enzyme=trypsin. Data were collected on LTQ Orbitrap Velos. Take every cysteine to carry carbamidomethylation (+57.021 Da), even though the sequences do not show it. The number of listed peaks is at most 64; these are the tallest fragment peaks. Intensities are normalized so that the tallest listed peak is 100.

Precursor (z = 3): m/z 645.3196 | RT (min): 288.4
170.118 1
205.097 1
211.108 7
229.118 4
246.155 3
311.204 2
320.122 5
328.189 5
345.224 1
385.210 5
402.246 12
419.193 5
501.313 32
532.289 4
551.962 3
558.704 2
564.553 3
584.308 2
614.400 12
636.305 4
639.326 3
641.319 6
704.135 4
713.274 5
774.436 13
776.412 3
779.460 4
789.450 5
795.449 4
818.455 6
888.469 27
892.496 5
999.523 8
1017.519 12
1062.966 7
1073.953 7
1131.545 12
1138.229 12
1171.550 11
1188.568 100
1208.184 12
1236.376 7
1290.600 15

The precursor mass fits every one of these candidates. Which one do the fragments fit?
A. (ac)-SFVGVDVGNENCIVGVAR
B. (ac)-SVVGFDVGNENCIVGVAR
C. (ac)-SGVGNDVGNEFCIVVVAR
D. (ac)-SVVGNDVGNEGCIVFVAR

(ac)-SVVGFDVGNENCIVGVAR, choice B. Looking at matched b and y ions, we get 10 for A, 13 for B, 2 for C and 5 for D.

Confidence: almost certain
Fragment assignments:
ion	m/z
y11	1188.57
y5	501.31
y8	888.47
y7	774.44
y10	1131.55
y9	1017.52
y4	402.25
y6	614.40
y11-NH3	1171.55
y9-H2O	999.52
b2-H2O	211.11
int GFD	320.12
b3	328.19
int VGFD	419.19
b4	385.21
b2	229.12
parent-H2O+++	639.33
y2	246.16
y3	345.22
int GF	205.10